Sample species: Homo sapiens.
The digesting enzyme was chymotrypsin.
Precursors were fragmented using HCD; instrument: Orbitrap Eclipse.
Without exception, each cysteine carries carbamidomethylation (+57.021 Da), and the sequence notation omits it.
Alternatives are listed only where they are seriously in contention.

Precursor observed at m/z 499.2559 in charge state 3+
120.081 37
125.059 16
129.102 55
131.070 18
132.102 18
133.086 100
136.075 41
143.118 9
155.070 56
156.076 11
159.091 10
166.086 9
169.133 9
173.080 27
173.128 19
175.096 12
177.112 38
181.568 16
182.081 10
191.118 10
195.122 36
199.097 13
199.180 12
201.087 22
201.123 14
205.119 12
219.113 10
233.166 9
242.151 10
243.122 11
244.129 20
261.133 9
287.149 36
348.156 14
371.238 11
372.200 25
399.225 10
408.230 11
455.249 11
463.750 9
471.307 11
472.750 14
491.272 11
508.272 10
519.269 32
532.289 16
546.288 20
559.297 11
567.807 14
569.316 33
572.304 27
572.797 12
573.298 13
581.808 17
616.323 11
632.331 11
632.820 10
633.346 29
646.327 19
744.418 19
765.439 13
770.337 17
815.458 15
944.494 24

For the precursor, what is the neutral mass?
1494.746 Da, which is the difference m/z − 1.00728 multiplied by 3.

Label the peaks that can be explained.
| m/z | ion |
|---|---|
| 205.119 | y2+ |
| 372.200 | b3+ |
| 519.269 | b4+ |
| 616.323 | b5+ |
| 744.418 | b6+ |
| 815.458 | b7+ |
| 408.230 | b7++ |
| 944.494 | b8+ |
| 472.750 | b8++ |
| 546.288 | b9++ |
| 581.808 | b10++ |
| 646.327 | b11++ |
| 632.331 | y11-NH3++ |
| 399.225 | b7-H2O++ |
| 463.750 | b8-H2O++ |
| 572.797 | b10-H2O++ |
| 573.298 | b10-NH3++ |
| 491.272 | a4+ |
| 348.156 | int AEF |
| 120.081 | immonium F |

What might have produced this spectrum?
  SQRFPKAEFAEVS: very strong

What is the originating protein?
Albumin (ALB, P02768), residues 244 to 256.